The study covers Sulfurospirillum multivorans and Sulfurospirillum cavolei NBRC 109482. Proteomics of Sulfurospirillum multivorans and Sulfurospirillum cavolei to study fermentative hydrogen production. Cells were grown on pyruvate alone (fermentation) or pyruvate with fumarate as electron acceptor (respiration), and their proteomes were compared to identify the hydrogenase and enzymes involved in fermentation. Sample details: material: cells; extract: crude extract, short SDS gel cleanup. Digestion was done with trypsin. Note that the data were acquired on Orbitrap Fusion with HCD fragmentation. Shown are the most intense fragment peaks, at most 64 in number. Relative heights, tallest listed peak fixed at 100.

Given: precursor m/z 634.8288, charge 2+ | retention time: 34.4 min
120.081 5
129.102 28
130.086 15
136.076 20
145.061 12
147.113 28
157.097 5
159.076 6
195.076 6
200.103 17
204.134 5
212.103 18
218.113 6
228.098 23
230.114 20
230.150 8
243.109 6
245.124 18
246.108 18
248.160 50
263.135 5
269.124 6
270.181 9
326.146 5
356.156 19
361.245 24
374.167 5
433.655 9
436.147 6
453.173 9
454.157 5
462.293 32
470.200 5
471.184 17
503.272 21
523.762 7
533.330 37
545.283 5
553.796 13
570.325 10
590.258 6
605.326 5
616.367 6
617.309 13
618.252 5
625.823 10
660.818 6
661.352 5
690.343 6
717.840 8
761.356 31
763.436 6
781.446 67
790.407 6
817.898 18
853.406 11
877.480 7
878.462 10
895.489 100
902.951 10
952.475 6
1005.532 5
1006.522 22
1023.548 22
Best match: SGTQNFTATLTK
Estimated confidence: 99%
Competing matches: none
Modified residues: none
Molecular formula: C54H89N15O20
Share of listed intensity explained: 71%
Bond coverage: 9 of 11
Protein: Amino acid ABC transporter, amino acid-binding protein LivJ/LivK-like (SMUL_0463, A0AA86AJS0)
Residues: 220-231
Organism: Sulfurospirillum multivorans
Neutral mass: 1267.643 Da
Annotated peaks: 120.08 (F immonium), 129.10 (y1-H2O), 130.09 (y1-NH3), 145.06 (b2), 147.11 (y1), 159.08 (int GT), 212.10 (int TQ-H2O), 218.11 (a3), 228.10 (b3-H2O), 230.11 (int TQ), 230.15 (y2-H2O), 243.11 (int QN), 246.11 (b3), 248.16 (y2), 356.16 (b4-H2O), 361.25 (y3), 374.17 (b4), 462.29 (y4), 470.20 (b5-H2O), 471.18 (b5-NH3), 503.27 (y9-H2O 2+), 533.33 (y5), 553.80 (y10-H2O 2+), 616.37 (y6-H2O), 618.25 (b6-NH3), 625.82 (p-H2O 2+), 763.44 (y7-H2O), 781.45 (y7), 877.48 (y8-H2O), 878.46 (y8-NH3), 895.49 (y8), 1005.53 (y9-H2O), 1006.52 (y9-NH3), 1023.55 (y9)